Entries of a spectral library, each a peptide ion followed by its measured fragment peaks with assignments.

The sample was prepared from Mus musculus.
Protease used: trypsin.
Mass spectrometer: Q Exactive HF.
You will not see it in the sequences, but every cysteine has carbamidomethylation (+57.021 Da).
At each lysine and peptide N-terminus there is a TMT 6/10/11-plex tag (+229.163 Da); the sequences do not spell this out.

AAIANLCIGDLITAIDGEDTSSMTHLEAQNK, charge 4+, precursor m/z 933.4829
110.072 = 21 = imm. H; 120.081 = 16; 133.043 = 26 = imm. C(cam);
173.101 = 15; 230.169 = 68 = tag ion; 246.127 = 13;
274.120 = 13; 286.143 = 25 = IGD internal; 301.216 = 12;
372.245 = 20 = b2; 376.276 = 52 = y1; 392.250 = 25;
426.761 = 25; 427.237 = 18; 446.171 = 21 = CIGD internal;
458.280 = 13; 472.269 = 11; 485.329 = 45 = b3;
490.319 = 25 = y2; 523.345 = 30; 556.367 = 41 = b4;
557.361 = 12; 618.376 = 21 = y3; 660.405 = 26;
670.410 = 100 = b5; 689.416 = 37 = y4; 758.422 = 25;
773.436 = 55; 783.494 = 68 = b6; 818.459 = 39 = y5;
852.516 = 36; 872.490 = 18; 915.531 = 12 = a7;
931.544 = 33 = y6; 943.525 = 49 = b7; 1000.554 = 17;
1068.603 = 21 = y7; 1114.597 = 21; 1169.649 = 13 = y8;
1228.658 = 28 = b10
Chance of being right: 99%

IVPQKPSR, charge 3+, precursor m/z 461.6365
112.088 = 6 = imm. R-NH3; 115.087 = 7; 157.133 = 6;
158.093 = 7 = y1-NH3; 158.131 = 7; 160.144 = 6;
161.141 = 6; 175.119 = 24 = y1; 186.125 = 6;
188.139 = 7; 188.160 = 6; 226.119 = 10 = PQ internal;
230.171 = 100 = tag ion; 245.125 = 8 = y2-NH3; 315.260 = 24 = a1;
342.178 = 13 = y3-NH3; 343.255 = 47 = b1; 359.204 = 17 = y3;
414.329 = 6 = a2; 442.323 = 55 = b2; 471.291 = 40 = y6 2+;
498.853 = 11; 512.851 = 17 = b5 2+; 520.825 = 17 = y7 2+;
555.383 = 7; 583.378 = 12 = PQK internal; 612.888 = 10;
613.385 = 24; 667.434 = 6 = b4; 684.463 = 8;
784.444 = 11; 785.467 = 7; 786.459 = 7;
885.529 = 6; 924.551 = 9 = y6-NH3; 941.575 = 38 = y6;
1066.641 = 6; 1068.636 = 14; 1072.661 = 11;
1074.654 = 10
Chance of being right: 99%